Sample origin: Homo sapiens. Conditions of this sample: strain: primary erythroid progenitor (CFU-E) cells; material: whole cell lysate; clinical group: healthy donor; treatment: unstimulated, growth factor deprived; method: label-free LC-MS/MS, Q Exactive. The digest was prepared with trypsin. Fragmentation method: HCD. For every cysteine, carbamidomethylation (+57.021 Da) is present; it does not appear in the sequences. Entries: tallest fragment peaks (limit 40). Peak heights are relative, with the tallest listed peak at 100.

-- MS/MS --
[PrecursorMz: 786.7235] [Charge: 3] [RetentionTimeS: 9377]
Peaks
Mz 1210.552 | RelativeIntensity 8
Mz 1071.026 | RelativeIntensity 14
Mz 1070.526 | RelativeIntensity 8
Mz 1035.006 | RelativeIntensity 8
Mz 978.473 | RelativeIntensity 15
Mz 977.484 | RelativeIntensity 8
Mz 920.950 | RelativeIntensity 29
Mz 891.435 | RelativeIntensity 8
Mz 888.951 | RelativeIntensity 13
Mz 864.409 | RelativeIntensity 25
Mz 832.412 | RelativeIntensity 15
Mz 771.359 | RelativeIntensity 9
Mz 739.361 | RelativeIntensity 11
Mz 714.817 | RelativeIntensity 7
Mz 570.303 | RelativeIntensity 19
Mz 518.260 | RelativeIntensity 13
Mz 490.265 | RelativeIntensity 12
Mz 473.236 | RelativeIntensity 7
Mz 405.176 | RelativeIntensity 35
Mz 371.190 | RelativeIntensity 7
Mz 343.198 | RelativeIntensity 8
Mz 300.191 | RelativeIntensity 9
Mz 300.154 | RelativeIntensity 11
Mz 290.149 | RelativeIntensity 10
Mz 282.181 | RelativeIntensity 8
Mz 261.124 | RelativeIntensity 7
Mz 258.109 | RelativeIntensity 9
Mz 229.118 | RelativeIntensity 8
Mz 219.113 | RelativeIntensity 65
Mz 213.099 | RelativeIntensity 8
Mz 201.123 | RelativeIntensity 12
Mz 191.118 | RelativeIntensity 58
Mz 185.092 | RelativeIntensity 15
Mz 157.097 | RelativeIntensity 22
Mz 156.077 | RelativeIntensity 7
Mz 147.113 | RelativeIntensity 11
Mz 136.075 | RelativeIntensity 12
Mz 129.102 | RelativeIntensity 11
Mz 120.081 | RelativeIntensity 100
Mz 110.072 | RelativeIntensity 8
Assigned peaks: 147.113 (y1), 891.435 (y7), 978.473 (y8), 1210.552 (y10), 714.817 (y12++), 771.359 (y13++), 864.409 (y15++), 920.950 (y16++), 977.484 (y17++), 1035.006 (y18++), 1070.526 (y19++), 219.113 (b2), 290.149 (b3), 405.176 (b4), 518.260 (b5), 129.102 (y1-H2O), 739.361 (y13-CH4SO++), 832.412 (y15-CH4SO++), 888.951 (y16-CH4SO++), 191.118 (a2), 490.265 (a5), 201.123 (IS internal), 229.118 (DI internal), 258.109 (AAD internal), 282.181 (ISV-H2O internal), 300.154 (ADI internal), 300.191 (ISV internal), 371.190 (AADI internal), 120.081 (imm(F)), 1071.026 (y19++ isotope)
Best candidate: FAADIISVLAM(ox)TMSGERECLK, probable, 95%
PTMs: oxidation on M11
Explained intensity: 83%
Backbone bonds with an ion: 11 of 20
From protein: 26S proteasome non-ATPase regulatory subunit 2 (PSMD2, Q13200)
Species: Homo sapiens